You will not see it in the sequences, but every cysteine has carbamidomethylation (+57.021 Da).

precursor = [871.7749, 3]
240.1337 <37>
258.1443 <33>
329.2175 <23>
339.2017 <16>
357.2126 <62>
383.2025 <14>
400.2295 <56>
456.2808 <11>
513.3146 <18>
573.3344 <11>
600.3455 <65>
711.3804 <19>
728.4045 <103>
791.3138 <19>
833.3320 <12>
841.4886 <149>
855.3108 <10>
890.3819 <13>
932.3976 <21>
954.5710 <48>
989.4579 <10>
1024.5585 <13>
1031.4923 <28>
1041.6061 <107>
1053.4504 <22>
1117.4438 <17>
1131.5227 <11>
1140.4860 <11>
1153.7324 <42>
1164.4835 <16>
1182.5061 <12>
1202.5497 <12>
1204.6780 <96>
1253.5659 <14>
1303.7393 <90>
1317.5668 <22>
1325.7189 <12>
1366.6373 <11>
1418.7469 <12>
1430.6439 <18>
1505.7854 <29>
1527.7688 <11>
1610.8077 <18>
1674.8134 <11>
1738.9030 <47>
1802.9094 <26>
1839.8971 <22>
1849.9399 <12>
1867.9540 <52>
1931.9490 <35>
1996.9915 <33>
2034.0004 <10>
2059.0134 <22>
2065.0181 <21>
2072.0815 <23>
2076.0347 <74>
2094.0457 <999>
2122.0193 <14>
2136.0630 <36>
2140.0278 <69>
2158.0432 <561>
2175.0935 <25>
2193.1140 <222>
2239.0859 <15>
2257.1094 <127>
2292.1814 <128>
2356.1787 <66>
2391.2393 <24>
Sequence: ASVVVPEEKM[Oxidation]SDVYSILQSIPQR + a sodium ion in place of a proton (+21.982 Da) (site open)
How sure: strong
Labelled peaks:
2094.0457,y18-CH4SO
2158.0432,y18
2193.1140,y19-CH4SO
841.4886,y7
2292.1814,y20-CH4SO
2257.1094,y19
1041.6061,y9
728.4045,y6
1204.6780,y10
1303.7393,y11
2140.0278,y18-H2O
2356.1787,y20
600.3455,y5
357.2126,b4
400.2295,y3
1867.9540,y16-CH4SO
954.5710,y8
1738.9030,y15-CH4SO
240.1337,b3-H2O
1931.9490,y16
1996.9915,y17-CH4SO
258.1443,b3
1802.9094,y15
2391.2393,y21-CH4SO
329.2175,a4
711.3804,y6-NH3
1610.8077,y14-CH4SO
513.3146,y4
339.2017,b4-H2O
2239.0859,y19-H2O
383.2025,y3-NH3
1674.8134,y14
1527.7688,y13
456.2808,b5

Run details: The sample was taken from Homo sapiens. Purified EXT1-EXT2 complex separated by SDS-PAGE, in-gel trypsin digestion; nanoLC (Reprosil C18, 50 min gradient) coupled to Q Exactive Plus, data-dependent top-10 HCD, positive mode. Sample conditions: strain: FreeStyle 293-F; material: purified recombinant protein complex (EXT1-EXT2); genotype: co-expression of N-terminally truncated EXT1 and EXT2 (His-tagged, secreted); extract: in-gel trypsin digest. Digestion protease: trypsin.